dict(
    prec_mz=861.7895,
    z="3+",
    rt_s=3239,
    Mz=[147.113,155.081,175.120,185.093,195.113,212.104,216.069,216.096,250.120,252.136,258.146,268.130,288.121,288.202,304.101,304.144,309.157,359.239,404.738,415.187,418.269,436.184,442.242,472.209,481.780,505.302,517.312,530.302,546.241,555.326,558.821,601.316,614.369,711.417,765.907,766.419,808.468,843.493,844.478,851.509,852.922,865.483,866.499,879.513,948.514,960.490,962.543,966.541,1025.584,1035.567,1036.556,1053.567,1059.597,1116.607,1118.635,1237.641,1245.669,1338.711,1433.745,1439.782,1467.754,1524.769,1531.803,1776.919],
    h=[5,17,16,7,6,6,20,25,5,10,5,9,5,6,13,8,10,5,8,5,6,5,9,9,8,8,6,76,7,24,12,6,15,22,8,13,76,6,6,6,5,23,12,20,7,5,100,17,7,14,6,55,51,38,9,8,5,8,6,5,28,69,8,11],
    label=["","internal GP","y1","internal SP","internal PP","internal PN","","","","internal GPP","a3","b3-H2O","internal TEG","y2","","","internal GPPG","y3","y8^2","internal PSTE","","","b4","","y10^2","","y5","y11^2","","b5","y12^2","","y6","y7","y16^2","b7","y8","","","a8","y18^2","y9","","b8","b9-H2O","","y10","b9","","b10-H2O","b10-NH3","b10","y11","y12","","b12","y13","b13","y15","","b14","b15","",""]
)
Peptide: VADRLPNLSSPSTEGPPGPPPGTALR (confidence 99%)
Mods: none
Theoretical neutral mass: 2582.3453 Da
Mass error: +0.5 ppm
Intensity explained: 82%
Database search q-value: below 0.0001
From protein: Target of myb1 membrane trafficking protein (TOM1, A0A3Q1MAL1)
Measured neutral mass: 2582.347 Da

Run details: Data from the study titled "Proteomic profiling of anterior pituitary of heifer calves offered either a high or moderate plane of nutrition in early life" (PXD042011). The sample under study is from Bos taurus. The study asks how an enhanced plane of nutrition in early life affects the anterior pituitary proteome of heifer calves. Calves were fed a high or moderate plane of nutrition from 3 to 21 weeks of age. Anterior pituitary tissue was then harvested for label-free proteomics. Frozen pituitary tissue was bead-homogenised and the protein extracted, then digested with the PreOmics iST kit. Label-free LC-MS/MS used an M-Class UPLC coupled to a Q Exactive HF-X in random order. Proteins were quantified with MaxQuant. Conditions of this sample: material: anterior pituitary; time: 21 weeks of age. The sample was digested using trypsin. Note that fragmentation was by HCD.